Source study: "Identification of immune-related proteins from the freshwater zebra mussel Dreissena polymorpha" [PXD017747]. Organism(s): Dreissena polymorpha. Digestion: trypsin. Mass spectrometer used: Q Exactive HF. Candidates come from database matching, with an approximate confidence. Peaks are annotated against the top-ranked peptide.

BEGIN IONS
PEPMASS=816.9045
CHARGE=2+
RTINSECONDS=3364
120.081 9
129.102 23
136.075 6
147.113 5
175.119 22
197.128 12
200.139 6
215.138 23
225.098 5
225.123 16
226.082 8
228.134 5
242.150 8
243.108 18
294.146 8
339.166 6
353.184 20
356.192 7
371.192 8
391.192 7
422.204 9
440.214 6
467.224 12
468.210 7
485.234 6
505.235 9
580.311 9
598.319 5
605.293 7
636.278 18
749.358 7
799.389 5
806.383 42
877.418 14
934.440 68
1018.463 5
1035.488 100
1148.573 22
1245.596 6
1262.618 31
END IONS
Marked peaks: y1 (175.119); y3 (391.192); y4 (505.235); y5 (636.278); y6 (749.358); y7 (806.383); y8 (877.418); y9 (934.440); y10 (1035.488); y11 (1148.573); y12 (1262.618); b3 (371.192); b4 (485.234); b5 (598.319); y10-17 (1018.463); y12-17 (1245.596); b2-18 (225.123); b3-18 (353.184); b4-18 (467.224); b4-17 (468.210); b5-18 (580.311); a2 (215.138); int. NL-28 (200.139); int. NL (228.134); int. LQ (242.150); int. QN (243.108); int. LQN (356.192)
ID: ELQNLTGAGIMNSER (very high)
PTMs: none
Elemental formula: C66H113N21O25S
Monoisotopic mass: 1631.7937 Da
Share of listed intensity explained: 82%
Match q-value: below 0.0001
Protein: Vinculin (DPMN_012852, A0A9D4N7T8)
Residues: 342-356
Neutral mass: 1631.794 Da
Residues the ladder does not order: E1-Q3, S13-E14